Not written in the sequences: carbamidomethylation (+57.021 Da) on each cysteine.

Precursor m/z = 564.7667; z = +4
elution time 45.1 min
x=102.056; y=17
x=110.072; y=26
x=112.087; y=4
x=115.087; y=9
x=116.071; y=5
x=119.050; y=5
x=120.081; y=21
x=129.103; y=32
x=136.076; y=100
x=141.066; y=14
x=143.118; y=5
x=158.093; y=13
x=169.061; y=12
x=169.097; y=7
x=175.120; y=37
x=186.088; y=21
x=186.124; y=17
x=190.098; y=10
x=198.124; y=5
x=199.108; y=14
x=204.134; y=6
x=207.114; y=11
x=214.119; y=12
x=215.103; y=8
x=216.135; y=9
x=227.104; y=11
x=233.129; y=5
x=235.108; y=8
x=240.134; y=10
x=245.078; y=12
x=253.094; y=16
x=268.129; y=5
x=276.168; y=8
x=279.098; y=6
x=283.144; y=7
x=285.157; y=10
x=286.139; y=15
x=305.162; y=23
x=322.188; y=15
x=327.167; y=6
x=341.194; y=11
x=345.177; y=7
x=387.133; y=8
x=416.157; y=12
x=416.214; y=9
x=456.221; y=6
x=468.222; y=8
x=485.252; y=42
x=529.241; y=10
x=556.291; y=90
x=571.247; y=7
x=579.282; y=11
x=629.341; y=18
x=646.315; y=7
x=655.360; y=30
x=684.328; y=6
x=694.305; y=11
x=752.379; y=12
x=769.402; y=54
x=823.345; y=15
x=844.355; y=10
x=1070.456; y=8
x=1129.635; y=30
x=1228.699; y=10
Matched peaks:
  204.134 y2+ +GK
  341.194 y3+ +H
  456.221 y4+ +D
  571.247 y5+ +D
  684.328 y6+ +I
  844.355 y7+ +C
  1070.456 y9+ +PE
  186.088 b2+ +AN
  285.157 b3+ +V
  129.103 y1-H2O+
  186.124 y2-H2O+
  169.061 b2-NH3+
  268.129 b3-NH3+
  158.093 a2+
  387.133 internal PEC
  416.157 internal YHD
  529.241 internal LYHD
  102.056 imm(E)
  110.072 imm(H)
  136.076 imm(Y)
Assignment: ANVLYHDPYIPECIDDHGK, almost certain, 99%
Modified residues: only the fixed ones
Precursor error: +2.6 ppm
Explained intensity: 33%
Bonds covered: 9 of 18
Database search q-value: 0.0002
Protein match: Nucleotide sugar dehydrogenase (HMPREF9195_00266, A0AA87NT00)
Protein positions: 363-381
Order taken from the database: A1-N2, L4-I10, P11-E12, G18-K19
Further peaks fit a co-eluting peptide: SKEAYDEVNVAYFR (3+), giving y1+ 175.120, b2+ 216.135, y2+ 322.188, b3+ 345.177, b4+ 416.214, y3+ 485.252, y4+ 556.291, y5+ 655.360, b6+ 694.305, y6+ 769.402, b7+ 823.345

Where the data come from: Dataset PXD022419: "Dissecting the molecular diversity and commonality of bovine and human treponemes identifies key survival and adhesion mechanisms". Sample details: material: cell pellet. Peptides were produced with trypsin as the protease. Acquisition instrument: Q Exactive.